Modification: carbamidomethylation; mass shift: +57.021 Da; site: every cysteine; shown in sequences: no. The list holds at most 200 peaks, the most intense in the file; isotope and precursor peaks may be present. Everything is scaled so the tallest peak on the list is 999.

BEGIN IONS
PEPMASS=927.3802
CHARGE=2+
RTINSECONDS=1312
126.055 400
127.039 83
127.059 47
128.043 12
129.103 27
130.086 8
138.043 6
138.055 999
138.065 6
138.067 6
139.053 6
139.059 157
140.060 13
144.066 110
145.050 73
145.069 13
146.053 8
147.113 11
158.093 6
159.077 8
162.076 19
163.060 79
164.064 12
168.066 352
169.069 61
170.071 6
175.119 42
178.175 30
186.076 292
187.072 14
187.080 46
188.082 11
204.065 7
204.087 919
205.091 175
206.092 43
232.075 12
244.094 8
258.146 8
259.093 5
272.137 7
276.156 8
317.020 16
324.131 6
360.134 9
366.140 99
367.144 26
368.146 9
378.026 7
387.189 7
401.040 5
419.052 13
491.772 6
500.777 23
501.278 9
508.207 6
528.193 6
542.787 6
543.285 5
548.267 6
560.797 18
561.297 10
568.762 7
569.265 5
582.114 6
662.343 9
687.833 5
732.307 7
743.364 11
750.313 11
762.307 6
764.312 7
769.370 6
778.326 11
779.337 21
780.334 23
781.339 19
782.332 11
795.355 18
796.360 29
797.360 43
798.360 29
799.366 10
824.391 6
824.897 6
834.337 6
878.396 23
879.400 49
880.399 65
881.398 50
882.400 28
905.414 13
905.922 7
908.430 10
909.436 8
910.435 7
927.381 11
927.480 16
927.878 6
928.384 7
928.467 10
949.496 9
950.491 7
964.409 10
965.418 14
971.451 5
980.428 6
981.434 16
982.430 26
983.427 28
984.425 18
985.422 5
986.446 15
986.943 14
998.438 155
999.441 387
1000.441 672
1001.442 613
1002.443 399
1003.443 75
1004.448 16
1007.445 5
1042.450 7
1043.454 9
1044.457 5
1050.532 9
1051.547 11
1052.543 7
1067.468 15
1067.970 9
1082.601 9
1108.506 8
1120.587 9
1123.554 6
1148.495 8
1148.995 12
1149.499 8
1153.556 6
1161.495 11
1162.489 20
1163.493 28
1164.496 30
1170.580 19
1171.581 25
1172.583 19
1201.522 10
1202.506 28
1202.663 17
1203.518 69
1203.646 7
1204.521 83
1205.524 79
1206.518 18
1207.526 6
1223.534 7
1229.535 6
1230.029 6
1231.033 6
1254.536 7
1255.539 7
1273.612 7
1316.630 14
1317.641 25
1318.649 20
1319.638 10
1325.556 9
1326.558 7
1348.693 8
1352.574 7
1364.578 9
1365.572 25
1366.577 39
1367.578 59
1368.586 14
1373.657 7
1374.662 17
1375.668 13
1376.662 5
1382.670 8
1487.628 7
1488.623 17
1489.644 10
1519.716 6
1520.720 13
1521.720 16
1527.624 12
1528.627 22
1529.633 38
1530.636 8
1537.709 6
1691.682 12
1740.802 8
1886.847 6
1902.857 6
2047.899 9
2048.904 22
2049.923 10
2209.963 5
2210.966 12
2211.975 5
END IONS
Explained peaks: no ion series assigned
Hits: no reliable match
Measured neutral mass: 1852.746 Da

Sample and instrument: The sample: organism: Mus musculus; material: brain; treatment: sialidase. Digested with trypsin. Mass spectrometer: Orbitrap Fusion Lumos. Fragmentation method: HCD.